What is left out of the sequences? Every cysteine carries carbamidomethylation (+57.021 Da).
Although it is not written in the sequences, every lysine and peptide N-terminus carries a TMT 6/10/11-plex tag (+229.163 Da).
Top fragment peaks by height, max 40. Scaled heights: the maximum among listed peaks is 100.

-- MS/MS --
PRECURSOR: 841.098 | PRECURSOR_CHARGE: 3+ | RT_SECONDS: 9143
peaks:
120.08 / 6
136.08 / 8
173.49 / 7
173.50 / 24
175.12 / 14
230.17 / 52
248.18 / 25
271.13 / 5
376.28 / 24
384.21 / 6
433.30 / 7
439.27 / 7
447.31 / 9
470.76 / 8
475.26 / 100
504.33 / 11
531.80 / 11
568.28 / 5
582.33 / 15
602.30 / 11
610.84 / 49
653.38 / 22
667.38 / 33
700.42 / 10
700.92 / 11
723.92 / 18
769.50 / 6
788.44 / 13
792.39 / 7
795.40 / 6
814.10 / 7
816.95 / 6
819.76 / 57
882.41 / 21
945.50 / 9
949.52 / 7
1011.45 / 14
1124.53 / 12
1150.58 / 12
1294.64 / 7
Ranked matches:
- SKCDITGLLEGQEYM[+15.9949]FR [0.99]
Modified residues: oxidation on M15
Elemental formula: C104[13C]8H179N25[15N]2O34S2
Monoisotopic mass: 2520.2758 Da
Explained intensity: 67%
Observed mass: 2520.272 Da
Peak labels:
* 120.08 = imm. F
* 136.08 = imm. Y
* 175.12 = y1
* 230.17 = tag ion
* 475.26 = b4²⁺
* 531.80 = b5²⁺
* 568.28 = y4-CH4SO
* 582.33 = b6²⁺
* 610.84 = b7²⁺
* 667.38 = b8²⁺
* 723.92 = b9²⁺
* 788.44 = b10²⁺
* 816.95 = b11²⁺
* 819.76 = prec-CH4SO³⁺
* 882.41 = y7-CH4SO
* 945.50 = b13²⁺
* 949.52 = b4
* 1011.45 = y8-CH4SO
* 1124.53 = y9-CH4SO
* 1294.64 = y11-CH4SO

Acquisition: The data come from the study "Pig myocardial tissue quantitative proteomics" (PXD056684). Organism of origin: Sus scrofa domesticus. Sample details: strain: Large White; material: myocardial tissue. Proteins were subjected to digestion with trypsin. The measurements used Orbitrap Fusion as the mass spectrometer and HCD for fragmentation.